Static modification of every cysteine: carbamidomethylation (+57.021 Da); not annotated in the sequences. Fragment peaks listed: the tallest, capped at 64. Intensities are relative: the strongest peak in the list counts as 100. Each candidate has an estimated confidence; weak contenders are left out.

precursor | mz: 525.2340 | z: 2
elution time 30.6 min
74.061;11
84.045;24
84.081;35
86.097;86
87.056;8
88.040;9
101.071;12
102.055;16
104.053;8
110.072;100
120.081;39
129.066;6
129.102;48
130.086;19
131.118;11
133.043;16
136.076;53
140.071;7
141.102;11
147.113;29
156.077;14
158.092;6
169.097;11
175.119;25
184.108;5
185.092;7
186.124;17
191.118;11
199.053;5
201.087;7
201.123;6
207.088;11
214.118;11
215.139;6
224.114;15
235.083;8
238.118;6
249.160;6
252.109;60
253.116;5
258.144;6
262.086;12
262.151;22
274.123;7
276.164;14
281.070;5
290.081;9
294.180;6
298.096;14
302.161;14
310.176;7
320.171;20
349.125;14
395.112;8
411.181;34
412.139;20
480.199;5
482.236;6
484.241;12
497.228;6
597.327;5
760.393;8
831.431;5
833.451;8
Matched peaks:
84.045,E-H2O immonium
84.081,K-NH3 immonium
86.097,L/I immonium
102.055,E immonium
129.102,y1-H2O
130.086,y1-NH3
133.043,a1
136.076,Y immonium
147.113,y1
262.086,a2
290.081,b2
310.176,y2
484.241,y4
597.327,y5
760.393,y6
Suggested sequence: CEYISSYK, moderate

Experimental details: Organism of origin: Ovis aries. Sample conditions: strain: hair sheep. Proteins were proteolysed with trypsin. Spectrometer: Q Exactive Plus.